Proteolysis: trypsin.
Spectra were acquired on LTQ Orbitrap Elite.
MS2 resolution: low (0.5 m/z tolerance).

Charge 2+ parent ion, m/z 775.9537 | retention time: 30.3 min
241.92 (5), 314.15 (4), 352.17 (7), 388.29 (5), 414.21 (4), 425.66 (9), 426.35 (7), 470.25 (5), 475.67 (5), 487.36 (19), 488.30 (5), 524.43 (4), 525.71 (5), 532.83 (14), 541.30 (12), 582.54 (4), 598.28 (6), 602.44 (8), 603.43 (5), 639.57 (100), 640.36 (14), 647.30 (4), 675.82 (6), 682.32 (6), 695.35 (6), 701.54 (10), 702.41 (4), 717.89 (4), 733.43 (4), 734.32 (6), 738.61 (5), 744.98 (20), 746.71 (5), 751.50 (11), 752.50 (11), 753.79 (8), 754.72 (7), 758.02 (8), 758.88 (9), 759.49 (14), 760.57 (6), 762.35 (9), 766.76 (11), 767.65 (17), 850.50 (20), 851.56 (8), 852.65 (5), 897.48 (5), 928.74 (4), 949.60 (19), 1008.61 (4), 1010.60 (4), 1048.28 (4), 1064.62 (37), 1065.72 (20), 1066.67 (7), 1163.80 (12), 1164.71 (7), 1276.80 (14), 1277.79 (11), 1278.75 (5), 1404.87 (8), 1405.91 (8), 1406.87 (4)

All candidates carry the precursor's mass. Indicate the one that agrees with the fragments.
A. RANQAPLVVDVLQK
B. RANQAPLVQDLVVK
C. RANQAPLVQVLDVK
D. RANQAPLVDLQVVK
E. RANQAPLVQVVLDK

Pick A, RANQAPLVVDVLQK.

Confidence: very strong, 99%
Fragment ions: 314.15 (a3), 388.29 (y3), 470.25 (b4), 487.36 (y4), 488.30 (y4+i), 541.30 (b5), 602.44 (y5), 701.54 (y6), 702.41 (y6+i), 733.43 (b7-H2O), 751.50 (b7), 766.76 (precursor-H2O^2), 850.50 (b8), 851.56 (b8+i), 949.60 (b9), 1010.60 (y9), 1064.62 (b10), 1065.72 (b10+i), 1163.80 (b11), 1164.71 (b11+i), 1276.80 (b12), 1277.79 (b12+i), 1404.87 (b13), 1405.91 (b13+i)